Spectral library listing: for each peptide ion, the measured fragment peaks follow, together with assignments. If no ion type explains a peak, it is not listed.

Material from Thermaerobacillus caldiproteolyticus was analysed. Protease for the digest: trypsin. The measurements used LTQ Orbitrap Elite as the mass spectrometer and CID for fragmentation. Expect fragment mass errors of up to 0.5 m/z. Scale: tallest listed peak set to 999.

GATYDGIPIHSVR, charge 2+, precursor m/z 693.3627
361.23	68	y3
362.35	22	y3 M+1
490.39	58	b5-18
491.40	18	b5-18 M+1
497.38	35	y9^2
498.28	87	y4
499.21	21	y4 M+1
578.91	45	y10^2
629.47	99	y11^2
650.40	60	a7
660.36	256	b7-18
661.52	81	b7-18 M+1
678.38	124	b7
679.48	33	b7 M+1
684.40	131	parent-18^2
708.49	999	y6
709.45	343	y6 M+1
821.56	32	y7
878.57	222	y8
879.70	77	y8 M+1
993.61	94	y9
994.73	49	y9 M+1
1025.66	80	b10
1026.74	39	b10 M+1
Estimated probability: 99%

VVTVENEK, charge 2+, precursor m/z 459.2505
171.05	139	a2
199.07	212	b2
300.11	33	b3
360.11	42	y6^2
381.17	32	b4-18
450.23	999	parent-18^2
519.23	55	y4
520.33	12	y4 M+1
618.28	70	y5
619.41	12	y5 M+1
719.34	855	y6
720.35	214	y6 M+1
Estimated probability: 99%

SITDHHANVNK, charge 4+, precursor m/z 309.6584
173.10	217	a2
201.09	59	b2
261.13	36	y2
346.01	999	b6^2 or y9^3
383.72	175	y10^3
410.38	44	y7^2
438.92	69	b8^2
467.90	20	y8^2
Estimated probability: 99%

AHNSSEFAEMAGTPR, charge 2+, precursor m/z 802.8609
272.17	160	y2
410.10	171	b4
412.27	186	y4-18
430.08	217	y4
497.27	183	b5
501.22	294	y5
626.23	203	b6
632.26	550	y6
761.44	415	y7
767.43	919	y14^2
773.25	294	b7
793.96	543	parent-18^2
832.34	346	y8
844.28	191	b8
973.48	352	b9
979.40	554	y9
980.43	279	y9 M+1
1108.46	348	y10
1195.52	232	y11
1196.38	163	y11 M+1
1282.52	530	y12
1283.59	207	y12 M+1
1396.57	999	y13
1397.76	557	y13 M+1
Estimated probability: 99%